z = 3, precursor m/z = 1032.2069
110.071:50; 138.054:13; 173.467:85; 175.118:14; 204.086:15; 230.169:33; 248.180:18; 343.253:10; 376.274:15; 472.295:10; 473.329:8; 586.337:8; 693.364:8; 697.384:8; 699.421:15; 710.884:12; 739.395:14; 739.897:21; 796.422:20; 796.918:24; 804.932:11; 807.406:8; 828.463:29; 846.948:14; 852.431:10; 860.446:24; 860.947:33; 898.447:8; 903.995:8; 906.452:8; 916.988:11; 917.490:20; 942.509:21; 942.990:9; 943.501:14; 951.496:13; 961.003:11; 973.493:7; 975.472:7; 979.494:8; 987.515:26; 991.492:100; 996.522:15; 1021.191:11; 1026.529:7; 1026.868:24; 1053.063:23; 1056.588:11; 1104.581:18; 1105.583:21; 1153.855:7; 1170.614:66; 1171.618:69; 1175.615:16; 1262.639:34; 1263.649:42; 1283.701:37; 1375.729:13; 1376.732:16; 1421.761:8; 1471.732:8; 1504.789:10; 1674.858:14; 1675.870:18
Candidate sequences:
1. (+229.16)-LENLENLDLHGNQLSALPSNFGNLSR | 99%
Formula: C131[13C]4H217N38[15N]O44 | Calculated mass: 3093.6046 Da | Matched intensity: 72% | Cleavages seen: 19 of 25 | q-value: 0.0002 | Order not fixed by the main ion series: L7-D8, P18-S19, F21-S25
Identified fragments: y1 175.118 | y6 693.364 | y7 807.406 | y9 991.492 | y10 1104.581 | y11 1175.615 | y12 1262.639 | y13 1375.729 | y16 1674.858 | y17^2+ 906.452 | b1 343.253 | b2 472.295 | b3 586.337 | b4 699.421 | b5 828.463 | b6 942.509 | b8 1170.614 | b9 1283.701 | b10^2+ 710.884 | b11^2+ 739.395 | b12^2+ 796.422 | b13^2+ 860.446 | b14^2+ 916.988 | y9-H2O 973.493 | b15-H2O^2+ 951.496 | b16-NH3^2+ 987.515 | prec-NH3^3+ 1026.529 | imm H 110.071 | whole tag 230.169 | b11^2+ 13C 739.897 | b12^2+ 13C 796.918 | b13^2+ 13C 860.947 | b14^2+ 13C 917.490 | prec-NH3^3+ 13C 1026.868 | y10 13C 1105.583 | b8 13C 1171.618 | y12 13C 1263.649 | y13 13C 1376.732 | y16 13C 1675.870

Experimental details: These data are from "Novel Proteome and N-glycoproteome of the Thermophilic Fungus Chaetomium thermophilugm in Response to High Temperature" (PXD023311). Material from Thermochaetoides thermophila was analysed. Recorded for this sample: strain: CGMCC 3.17990; material: mycelium; medium: CCM medium; time: 3 days growth; temperature: 30, 50 and 55 °C mixed in one TMT set; fraction: 10. Peptides were generated by digestion with trypsin. Run on Q Exactive Plus, fragmented with HCD.